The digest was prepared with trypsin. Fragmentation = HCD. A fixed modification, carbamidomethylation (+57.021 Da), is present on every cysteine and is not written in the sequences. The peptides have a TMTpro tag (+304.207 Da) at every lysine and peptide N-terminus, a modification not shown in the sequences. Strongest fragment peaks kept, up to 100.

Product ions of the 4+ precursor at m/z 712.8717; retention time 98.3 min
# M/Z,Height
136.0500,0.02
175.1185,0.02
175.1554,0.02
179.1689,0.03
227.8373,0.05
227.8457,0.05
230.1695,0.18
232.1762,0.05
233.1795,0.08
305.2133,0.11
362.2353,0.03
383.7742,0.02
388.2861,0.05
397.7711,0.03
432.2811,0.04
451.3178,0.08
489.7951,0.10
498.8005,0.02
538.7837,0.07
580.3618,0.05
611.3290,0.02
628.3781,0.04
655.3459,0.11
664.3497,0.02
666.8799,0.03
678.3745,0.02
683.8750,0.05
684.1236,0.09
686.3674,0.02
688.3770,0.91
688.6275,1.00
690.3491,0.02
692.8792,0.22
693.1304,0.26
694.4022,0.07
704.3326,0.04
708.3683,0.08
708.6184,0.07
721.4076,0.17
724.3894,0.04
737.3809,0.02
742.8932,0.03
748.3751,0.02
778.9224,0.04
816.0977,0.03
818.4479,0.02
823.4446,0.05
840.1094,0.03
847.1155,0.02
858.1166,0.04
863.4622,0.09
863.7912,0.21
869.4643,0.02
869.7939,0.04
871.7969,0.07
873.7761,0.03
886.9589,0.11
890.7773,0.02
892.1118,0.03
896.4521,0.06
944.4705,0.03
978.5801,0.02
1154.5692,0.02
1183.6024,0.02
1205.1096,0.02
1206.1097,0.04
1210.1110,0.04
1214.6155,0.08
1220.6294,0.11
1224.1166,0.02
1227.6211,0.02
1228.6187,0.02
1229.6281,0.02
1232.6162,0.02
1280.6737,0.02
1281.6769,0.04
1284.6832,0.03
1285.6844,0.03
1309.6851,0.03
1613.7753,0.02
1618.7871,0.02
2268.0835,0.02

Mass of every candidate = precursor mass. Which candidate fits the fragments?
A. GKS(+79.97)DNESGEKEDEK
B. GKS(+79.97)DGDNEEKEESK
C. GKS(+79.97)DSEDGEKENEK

GKS(+79.97)DSEDGEKENEK, candidate C.

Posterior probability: 99%
Annotated peaks: 688.6275 -> precursor-H3PO4^4 iso1, 688.3770 -> precursor-H3PO4^4, 721.4076 -> y(7)^2, 305.2133 -> tag ion, 886.9589 -> y(10)^2, 655.3459 -> b(7)-H3PO4^2, 489.7951 -> b(4)-H3PO4^2, 451.3178 -> y(1), 708.3683 -> precursor-H2O^4, 694.4022 -> y(3), 708.6184 -> precursor-NH3^4, 538.7837 -> b(4)^2, 580.3618 -> y(2), 823.4446 -> y(4), 704.3326 -> b(7)^2, 432.2811 -> b(3)-H3PO4^2, 628.3781 -> y(5)^2, 778.9224 -> y(8)^2, 944.4705 -> y(11)^2, 1309.6851 -> b(7)-H3PO4, 397.7711 -> b(2)^2, 362.2353 -> b(1), 748.3751 -> b(9)-H3PO4^2, 978.5801 -> b(4)-H3PO4